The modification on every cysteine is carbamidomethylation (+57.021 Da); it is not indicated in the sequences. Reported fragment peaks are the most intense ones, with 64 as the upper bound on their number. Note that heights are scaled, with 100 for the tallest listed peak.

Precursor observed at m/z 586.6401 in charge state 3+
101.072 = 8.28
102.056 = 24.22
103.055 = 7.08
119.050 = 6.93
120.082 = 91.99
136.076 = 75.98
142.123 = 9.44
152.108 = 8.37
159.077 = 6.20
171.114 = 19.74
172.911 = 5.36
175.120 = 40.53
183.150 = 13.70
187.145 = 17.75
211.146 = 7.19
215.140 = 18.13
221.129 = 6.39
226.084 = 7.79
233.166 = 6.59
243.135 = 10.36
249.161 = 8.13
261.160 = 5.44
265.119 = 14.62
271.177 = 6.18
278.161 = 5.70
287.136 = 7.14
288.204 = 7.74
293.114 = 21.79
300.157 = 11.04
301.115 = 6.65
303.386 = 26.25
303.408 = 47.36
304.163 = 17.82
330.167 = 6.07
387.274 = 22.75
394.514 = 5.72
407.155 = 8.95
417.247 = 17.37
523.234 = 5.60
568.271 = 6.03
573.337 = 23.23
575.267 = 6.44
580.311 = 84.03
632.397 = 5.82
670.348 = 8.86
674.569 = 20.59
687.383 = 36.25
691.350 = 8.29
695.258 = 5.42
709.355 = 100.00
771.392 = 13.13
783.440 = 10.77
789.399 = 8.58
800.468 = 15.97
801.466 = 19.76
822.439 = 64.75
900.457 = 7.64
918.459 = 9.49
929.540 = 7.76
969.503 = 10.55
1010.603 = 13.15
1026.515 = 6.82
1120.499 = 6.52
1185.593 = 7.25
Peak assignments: y1 = 175.120; y2 = 304.163; y3 = 417.247; y4 = 580.311; y5 = 709.355; y6 = 822.439; y7 = 969.503; y9 = 1185.593; b2 = 215.140; b8 = 789.399; y2-NH3 = 287.136; y5-H2O = 691.350; b7-H2O = 670.348; b8-H2O = 771.392; b9-H2O = 918.459; a2 = 187.145; int. TG = 159.077; int. FL-CO = 233.166; int. LE = 243.135; int. FL = 261.160; int. EY-CO = 265.119; int. EY = 293.114; int. TLD = 330.167; immonium E = 102.056; immonium F = 120.082; immonium Y = 136.076
First choice: LTGSTLDTFLEYIER (prob. 99%)
PTMs: none
Molecular formula: C79H124N18O27
Calculated monoisotopic mass: 1756.8883 Da
Precursor error: +5.8 ppm
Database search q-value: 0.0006
Measured neutral mass: 1756.898 Da
Residues whose order the peaks leave open: L1-T2, G3-L6, D7-T8

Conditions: The material is from Drosophila melanogaster. Protease: trypsin. The experiment used HCD for fragmentation.